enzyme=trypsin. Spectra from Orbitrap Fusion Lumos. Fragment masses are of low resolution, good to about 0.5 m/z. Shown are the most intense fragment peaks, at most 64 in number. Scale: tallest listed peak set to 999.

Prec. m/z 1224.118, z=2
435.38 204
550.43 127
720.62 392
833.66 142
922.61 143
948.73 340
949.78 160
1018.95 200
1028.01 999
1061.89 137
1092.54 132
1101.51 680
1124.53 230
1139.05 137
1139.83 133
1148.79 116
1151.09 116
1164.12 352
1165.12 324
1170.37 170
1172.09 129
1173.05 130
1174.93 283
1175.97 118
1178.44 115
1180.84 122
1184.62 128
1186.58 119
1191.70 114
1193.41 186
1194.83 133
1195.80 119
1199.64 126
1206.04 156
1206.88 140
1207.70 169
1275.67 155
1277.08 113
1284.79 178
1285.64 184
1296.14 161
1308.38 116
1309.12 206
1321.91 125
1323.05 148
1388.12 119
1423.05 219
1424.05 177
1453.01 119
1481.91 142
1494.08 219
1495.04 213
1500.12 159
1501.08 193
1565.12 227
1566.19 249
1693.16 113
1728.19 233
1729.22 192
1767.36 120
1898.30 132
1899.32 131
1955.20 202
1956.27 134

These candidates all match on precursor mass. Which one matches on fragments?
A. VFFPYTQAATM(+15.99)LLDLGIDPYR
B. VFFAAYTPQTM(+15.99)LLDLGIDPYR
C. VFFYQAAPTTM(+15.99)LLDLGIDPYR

Best fit: A
Count the b and y ions that match: 17 for A, 14 for B and 14 for C.

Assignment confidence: 99%
Peak identities: 435.38 = y3 | 550.43 = y4 | 720.62 = y6 | 833.66 = y7 | 948.73 = y8 | 1061.89 = y9 | 1174.93 = y10 | 1321.91 = y11 | 1423.05 = y12 | 1494.08 = y13 | 1565.12 = y14 | 1693.16 = y15 | 1028.01 = y18(2+) | 1101.51 = y19(2+) | 1500.12 = b13 | 1728.19 = b15 | 1898.30 = b17 | 1018.95 = y18-H2O(2+) | 949.78 = y8 isotope | 1175.97 = y10 isotope | 1424.05 = y12 isotope | 1495.04 = y13 isotope | 1566.19 = y14 isotope | 1729.22 = b15 isotope | 1899.32 = b17 isotope